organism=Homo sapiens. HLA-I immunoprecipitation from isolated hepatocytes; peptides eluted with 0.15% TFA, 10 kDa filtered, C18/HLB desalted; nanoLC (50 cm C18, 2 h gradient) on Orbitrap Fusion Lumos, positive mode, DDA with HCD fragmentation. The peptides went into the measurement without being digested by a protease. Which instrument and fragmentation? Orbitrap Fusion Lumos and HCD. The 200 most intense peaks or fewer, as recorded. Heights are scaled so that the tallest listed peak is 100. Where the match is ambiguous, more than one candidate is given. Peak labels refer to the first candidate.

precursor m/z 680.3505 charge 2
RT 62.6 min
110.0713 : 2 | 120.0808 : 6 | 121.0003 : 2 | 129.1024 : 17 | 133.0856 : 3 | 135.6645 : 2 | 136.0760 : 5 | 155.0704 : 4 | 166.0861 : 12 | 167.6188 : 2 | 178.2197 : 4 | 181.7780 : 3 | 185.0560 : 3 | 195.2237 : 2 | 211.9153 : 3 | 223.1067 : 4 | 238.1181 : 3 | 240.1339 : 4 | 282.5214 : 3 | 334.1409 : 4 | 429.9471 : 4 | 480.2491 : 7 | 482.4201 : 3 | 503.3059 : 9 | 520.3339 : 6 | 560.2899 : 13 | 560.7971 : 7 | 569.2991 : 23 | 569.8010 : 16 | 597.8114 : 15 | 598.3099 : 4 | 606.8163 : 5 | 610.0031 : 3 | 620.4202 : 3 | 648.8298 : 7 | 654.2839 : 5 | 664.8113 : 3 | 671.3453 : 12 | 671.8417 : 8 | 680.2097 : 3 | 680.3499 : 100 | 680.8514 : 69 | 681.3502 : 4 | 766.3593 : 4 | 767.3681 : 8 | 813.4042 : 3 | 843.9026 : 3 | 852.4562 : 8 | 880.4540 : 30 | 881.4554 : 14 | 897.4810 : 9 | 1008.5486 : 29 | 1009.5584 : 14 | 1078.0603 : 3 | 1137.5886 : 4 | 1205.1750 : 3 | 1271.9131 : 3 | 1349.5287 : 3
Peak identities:
- immonium F, 120.0808
- y1, 166.0861
- y2, 223.1067
- y3-H2O, 334.1409
- y4, 480.2491
- b9-H2O++, 560.2899
- b9++, 569.2991
- b9++ isotope, 569.8010
- b10++, 597.8114
- b10++ isotope, 598.3099
- b5, 654.2839
- parent-H2O++, 671.3453
- parent-H2O++ isotope, 671.8417
- parent++, 680.3499
- parent++ isotope, 680.8514
- parent++ 2nd isotope, 681.3502
- b6, 767.3681
- a7, 852.4562
- b7, 880.4540
- b7 isotope, 881.4554
- b8, 1008.5486
- b8 isotope, 1009.5584
- b9, 1137.5886
Proposed peptide: [Gln->pyro-Glu]-QEQERLLKEGF, probability 0.99
Modified residues: cyclisation to pyroglutamate on the N-terminus; Formula: C60H94N16O20; Precursor mass error: +2.5 ppm; Intensity explained: 74%; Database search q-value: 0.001; Measured neutral mass: 1358.686 Da; Order not fixed by the main ion series: Q1-R5